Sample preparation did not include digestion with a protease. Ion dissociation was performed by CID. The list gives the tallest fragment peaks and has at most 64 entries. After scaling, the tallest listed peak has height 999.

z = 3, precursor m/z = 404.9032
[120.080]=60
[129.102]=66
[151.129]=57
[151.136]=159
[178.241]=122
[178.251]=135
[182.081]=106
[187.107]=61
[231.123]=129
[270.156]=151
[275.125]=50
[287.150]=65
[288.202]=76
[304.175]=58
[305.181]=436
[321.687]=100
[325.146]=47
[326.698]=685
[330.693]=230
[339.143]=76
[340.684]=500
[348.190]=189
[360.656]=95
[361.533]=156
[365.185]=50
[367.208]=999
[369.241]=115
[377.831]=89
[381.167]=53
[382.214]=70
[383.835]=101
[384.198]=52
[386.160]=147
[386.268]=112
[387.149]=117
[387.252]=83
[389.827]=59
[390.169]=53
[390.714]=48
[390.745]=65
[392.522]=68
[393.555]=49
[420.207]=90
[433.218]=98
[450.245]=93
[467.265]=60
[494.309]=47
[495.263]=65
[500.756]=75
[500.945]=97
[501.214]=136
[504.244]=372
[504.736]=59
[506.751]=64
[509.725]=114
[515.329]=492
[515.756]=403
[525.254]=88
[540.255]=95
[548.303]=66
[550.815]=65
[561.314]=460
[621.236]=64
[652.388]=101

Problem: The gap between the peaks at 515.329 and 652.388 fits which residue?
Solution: It works out to 137.059, which fits histidine (H) (residue mass 137.059).

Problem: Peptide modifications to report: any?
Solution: No modifications to list.

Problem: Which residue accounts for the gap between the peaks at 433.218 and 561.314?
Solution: For a gap of 128.096, the match is lysine (K), with residue mass 128.095.

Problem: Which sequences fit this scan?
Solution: FREKHNIRL, probability 0.99

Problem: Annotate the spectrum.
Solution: 120.08 imm F | 287.15 b2-NH3 | 288.20 y2 | 304.18 b2 | 326.70 y5²⁺ | 340.68 b5-H2O²⁺ | 390.75 y6²⁺ | 433.22 b3 | 515.33 y4 | 561.31 b4 | 652.39 y5